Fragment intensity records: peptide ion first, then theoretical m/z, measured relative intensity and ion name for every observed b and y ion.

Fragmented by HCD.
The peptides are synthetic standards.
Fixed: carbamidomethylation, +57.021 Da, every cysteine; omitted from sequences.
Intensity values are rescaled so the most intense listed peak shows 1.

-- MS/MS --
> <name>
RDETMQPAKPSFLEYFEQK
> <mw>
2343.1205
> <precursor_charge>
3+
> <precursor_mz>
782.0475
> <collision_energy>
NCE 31
#m/e abundance annotation
147.113 0.57 y1
275.171 0.20 y2
317.137 0.03 b5²⁺
381.166 0.28 b6²⁺
404.214 0.05 y3
429.692 0.09 b7²⁺
465.211 0.03 b8²⁺
478.740 0.01 y7²⁺
502.226 0.20 b4
529.258 0.09 b9²⁺
551.282 0.12 y4
577.785 0.14 b10²⁺
633.266 0.46 b5
644.316 0.32 y10²⁺
694.835 0.04 b12²⁺
708.364 0.12 y11²⁺
714.346 0.11 y5
751.377 0.10 b13²⁺
761.325 1.00 b6
792.409 0.01 y13²⁺
815.898 0.06 b14²⁺
843.388 0.23 y6
856.438 0.01 y14²⁺
858.377 0.02 b7
929.415 0.98 b8
956.472 0.13 y7
970.964 0.03 b16²⁺
1035.485 0.15 b17²⁺
1057.510 0.46 b9
1094.517 0.04 y18²⁺
1099.515 0.01 b18²⁺
1103.541 0.28 y8
1190.573 0.15 y9
1287.626 0.89 y10
1388.663 0.01 b12
1415.721 0.02 y11
1486.758 0.02 y12
1583.810 0.06 y13
1630.789 0.03 b14

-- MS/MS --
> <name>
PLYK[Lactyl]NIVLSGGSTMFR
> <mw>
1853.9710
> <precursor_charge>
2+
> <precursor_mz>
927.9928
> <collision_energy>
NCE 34
#m/e abundance annotation
175.119 0.48 y1
211.144 0.38 b2
374.207 0.26 b3
453.228 0.04 y3
478.237 0.14 y9²⁺
574.324 0.19 b4
688.366 0.19 b5
698.329 0.03 y6
755.350 0.20 y7
801.451 0.15 b6
842.383 0.57 y8
900.519 0.04 b7
955.467 0.68 y9
1054.535 1.00 y10
1167.619 0.33 y11
1281.662 0.65 y12
1481.778 0.26 y13
1644.841 0.16 y14

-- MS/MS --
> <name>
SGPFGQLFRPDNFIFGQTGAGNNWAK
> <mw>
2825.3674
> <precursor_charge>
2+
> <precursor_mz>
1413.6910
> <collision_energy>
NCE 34
#m/e abundance annotation
147.113 0.49 y1
218.150 0.70 y2
242.114 0.15 b3
389.182 0.56 b4
404.229 1.00 y3
518.272 0.90 y4
632.315 0.32 y5
689.337 0.98 y6
760.374 0.36 y7
817.395 0.61 y8
990.516 0.25 b9
1463.707 0.30 b13
1739.814 0.44 y16

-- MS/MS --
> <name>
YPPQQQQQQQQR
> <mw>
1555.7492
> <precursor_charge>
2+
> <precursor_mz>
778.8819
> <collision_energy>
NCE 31
#m/e abundance annotation
175.119 0.28 y1
261.123 0.36 b2
303.178 0.04 y2
358.176 0.03 b3
431.236 0.07 y3
559.295 0.12 y4
600.297 0.02 y9²⁺
614.293 0.16 b5
648.824 0.28 y10²⁺
687.353 0.05 y5
697.350 1.00 y11²⁺
742.352 0.02 b6
815.412 0.13 y6
943.470 0.13 y7
1071.529 0.08 y8
1199.588 0.04 y9
1254.586 0.03 b10
1296.640 0.74 y10

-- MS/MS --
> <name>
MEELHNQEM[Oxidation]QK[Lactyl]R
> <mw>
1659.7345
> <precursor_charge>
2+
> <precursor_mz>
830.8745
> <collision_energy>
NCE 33
#m/e abundance annotation
175.119 0.44 y1
261.090 0.66 b2
375.235 0.09 y2
390.133 1.00 b3
503.217 0.09 b4
503.294 0.18 y3
579.770 0.57 y8²⁺
636.312 0.18 y9²⁺
640.276 0.44 b5
650.329 0.14 y4
754.319 0.22 b6
779.372 0.10 y5
907.430 0.17 y6
1021.473 0.92 y7
1158.532 0.49 y8

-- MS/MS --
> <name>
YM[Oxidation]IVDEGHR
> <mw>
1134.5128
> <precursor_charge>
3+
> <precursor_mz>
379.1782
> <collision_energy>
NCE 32
#m/e abundance annotation
156.593 0.07 y2²⁺
175.119 1.00 y1
185.103 0.10 y3²⁺
249.625 0.10 y4²⁺
307.138 0.03 y5²⁺
311.106 0.14 b2
312.178 0.11 y2
356.672 0.11 y6²⁺
369.199 0.18 y3
424.190 0.07 b3
486.732 0.08 y8²⁺
498.242 0.18 y4
613.269 0.47 y5
638.285 0.04 b5
712.337 0.37 y6
825.421 0.04 y7